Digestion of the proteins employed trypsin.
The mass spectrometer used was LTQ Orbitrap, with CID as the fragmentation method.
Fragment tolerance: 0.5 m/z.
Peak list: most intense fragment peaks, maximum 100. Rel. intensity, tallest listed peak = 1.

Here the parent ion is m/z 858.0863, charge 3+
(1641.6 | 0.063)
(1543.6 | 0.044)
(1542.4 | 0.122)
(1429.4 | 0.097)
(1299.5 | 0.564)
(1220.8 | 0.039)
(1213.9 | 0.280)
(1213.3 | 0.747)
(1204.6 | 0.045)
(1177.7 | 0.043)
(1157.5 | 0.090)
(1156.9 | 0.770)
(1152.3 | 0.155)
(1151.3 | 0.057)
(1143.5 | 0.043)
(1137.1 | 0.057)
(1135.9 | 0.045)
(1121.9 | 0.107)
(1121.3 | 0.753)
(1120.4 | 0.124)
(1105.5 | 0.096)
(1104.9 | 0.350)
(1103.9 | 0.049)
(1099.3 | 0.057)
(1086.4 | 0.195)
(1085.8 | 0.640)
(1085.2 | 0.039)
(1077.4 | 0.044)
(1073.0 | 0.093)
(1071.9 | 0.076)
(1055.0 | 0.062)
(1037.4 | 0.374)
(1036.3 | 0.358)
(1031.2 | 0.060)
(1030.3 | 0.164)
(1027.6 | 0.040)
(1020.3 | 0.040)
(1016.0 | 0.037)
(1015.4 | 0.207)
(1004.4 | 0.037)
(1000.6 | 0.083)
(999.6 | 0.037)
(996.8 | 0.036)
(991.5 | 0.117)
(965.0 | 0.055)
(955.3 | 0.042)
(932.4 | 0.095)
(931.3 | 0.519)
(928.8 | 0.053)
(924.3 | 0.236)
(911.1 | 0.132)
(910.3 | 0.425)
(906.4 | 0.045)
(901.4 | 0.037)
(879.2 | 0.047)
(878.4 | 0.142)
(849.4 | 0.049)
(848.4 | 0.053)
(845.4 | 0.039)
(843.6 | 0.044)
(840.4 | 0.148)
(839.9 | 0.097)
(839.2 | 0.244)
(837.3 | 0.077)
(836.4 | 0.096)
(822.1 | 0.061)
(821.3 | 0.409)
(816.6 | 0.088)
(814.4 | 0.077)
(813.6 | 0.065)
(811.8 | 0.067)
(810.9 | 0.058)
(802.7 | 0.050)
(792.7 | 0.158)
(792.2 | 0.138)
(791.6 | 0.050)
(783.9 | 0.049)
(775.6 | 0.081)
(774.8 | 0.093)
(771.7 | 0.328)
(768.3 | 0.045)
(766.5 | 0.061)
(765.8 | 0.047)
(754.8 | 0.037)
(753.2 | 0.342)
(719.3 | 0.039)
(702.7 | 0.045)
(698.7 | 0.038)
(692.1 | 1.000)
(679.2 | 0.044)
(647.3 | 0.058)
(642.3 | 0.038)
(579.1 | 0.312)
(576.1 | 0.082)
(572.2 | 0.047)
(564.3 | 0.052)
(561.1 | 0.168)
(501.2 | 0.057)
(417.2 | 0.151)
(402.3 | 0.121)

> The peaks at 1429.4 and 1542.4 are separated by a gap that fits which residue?
The gap amounts to 113.0; the matching residue is leucine or isoleucine (L/I) at residue mass 113.1.

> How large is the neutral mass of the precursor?
2571.237 Da, which is the difference m/z − 1.00728 multiplied by 3.

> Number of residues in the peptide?
It has 23 residues.

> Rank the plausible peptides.
  IWQDPLPDADYDLVDDEAVAALK [firm]

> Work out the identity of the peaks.
402.3 y(4) | 501.2 y(5) | 576.1 b(10)++ | 753.2 b(6) | 771.7 b(13)++ | 821.3 b(14)++ | 910.3 y(17)++ | 931.3 y(9) | 932.4 y(9) iso1 | 1015.4 y(19)++ | 1030.3 y(10) | 1031.2 y(10) iso1 | 1036.3 b(9) or b(18)++ | 1073.0 y(20)++ | 1085.8 b(19)++ | 1121.3 b(20)++ | 1137.1 y(21)++ | 1143.5 y(11) | 1151.3 b(10) | 1156.9 b(21)++ | 1213.3 b(22)++ | 1429.4 b(12) | 1542.4 b(13) | 1543.6 b(13) iso1 | 1641.6 b(14)

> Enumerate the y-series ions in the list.
y4, y5, y9, y10, y11, y17, y19, y20 and y21.

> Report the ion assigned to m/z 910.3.
The signal at m/z 910.3 corresponds to y(17)++, namely the last 17 residues (PDADYDLVDDEAVAALK), charge 2+.

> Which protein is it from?
Catalase-peroxidase (katG, O73955, Halobacterium salinarum), residues 417 to 439.

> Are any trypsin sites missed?
Count: 0.